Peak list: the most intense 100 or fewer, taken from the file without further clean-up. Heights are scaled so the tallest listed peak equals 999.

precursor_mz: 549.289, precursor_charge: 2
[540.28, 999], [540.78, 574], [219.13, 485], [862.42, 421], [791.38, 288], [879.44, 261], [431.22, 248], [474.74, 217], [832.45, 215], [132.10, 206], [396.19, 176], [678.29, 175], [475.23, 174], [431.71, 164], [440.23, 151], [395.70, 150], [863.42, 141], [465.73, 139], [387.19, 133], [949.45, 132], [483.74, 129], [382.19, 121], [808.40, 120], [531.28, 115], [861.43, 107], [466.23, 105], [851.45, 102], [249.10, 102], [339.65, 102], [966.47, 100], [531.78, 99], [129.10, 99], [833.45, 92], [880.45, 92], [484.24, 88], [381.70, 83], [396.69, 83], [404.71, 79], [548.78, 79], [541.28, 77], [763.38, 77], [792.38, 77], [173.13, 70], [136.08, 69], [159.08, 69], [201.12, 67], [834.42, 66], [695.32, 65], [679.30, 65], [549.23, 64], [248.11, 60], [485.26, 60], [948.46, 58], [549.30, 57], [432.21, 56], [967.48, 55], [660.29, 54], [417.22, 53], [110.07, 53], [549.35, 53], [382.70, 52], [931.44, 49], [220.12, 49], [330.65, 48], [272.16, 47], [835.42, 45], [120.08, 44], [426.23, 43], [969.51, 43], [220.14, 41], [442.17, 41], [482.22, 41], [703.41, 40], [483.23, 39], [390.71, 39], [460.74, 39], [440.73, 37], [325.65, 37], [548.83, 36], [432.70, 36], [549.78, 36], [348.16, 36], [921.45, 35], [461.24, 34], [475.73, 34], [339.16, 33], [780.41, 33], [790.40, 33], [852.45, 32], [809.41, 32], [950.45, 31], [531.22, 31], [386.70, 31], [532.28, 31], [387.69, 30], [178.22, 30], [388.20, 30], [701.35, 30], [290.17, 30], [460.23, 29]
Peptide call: QHERGSLASL
Match probability: 99%
Elemental formula: C45H76N16O16
Calculated monoisotopic mass: 1096.5625 Da
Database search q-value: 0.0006
From protein: Catenin delta-1 (CTNND1, O60716)
Neutral mass: 1096.563 Da
Residues whose order the peaks leave open: R4-S6
Identified fragments:
132.10	y1
219.13	y2
290.17	y3
703.41	y7
832.45	y8
969.51	y9
485.26	y9(2+)
695.32	b6
348.16	b6(2+)
808.40	b7
404.71	b7(2+)
879.44	b8
440.23	b8(2+)
966.47	b9
483.74	b9(2+)
201.12	y2-H2O
272.16	y3-H2O
248.11	b2-H2O
249.10	b2-NH3
678.29	b6-NH3
339.16	b6-H2O(2+)
339.65	b6-NH3(2+)
790.40	b7-H2O
791.38	b7-NH3
395.70	b7-H2O(2+)
396.19	b7-NH3(2+)
861.43	b8-H2O
862.42	b8-NH3
431.22	b8-H2O(2+)
431.71	b8-NH3(2+)
948.46	b9-H2O
949.45	b9-NH3
474.74	b9-H2O(2+)
475.23	b9-NH3(2+)
780.41	a7
851.45	a8
540.28	precursor-H2O(2+)
159.08	int AS
110.07	Imm-H
220.14	y2 M+1
396.69	b7-NH3(2+) M+1
432.21	b8-NH3(2+) M+1
440.73	b8(2+) M+1
475.73	b9-NH3(2+) M+1
484.24	b9(2+) M+1
540.78	precursor-H2O(2+) M+1
679.30	b6-NH3 M+1
792.38	b7-NH3 M+1
809.41	b7 M+1
833.45	y8 M+1
852.45	a8 M+1
863.42	b8-NH3 M+1
880.45	b8 M+1
950.45	b9-NH3 M+1
967.48	b9 M+1

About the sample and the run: Sample from Homo sapiens. The samples were not digested with a protease. Spectra were recorded on Orbitrap Fusion Lumos using HCD fragmentation.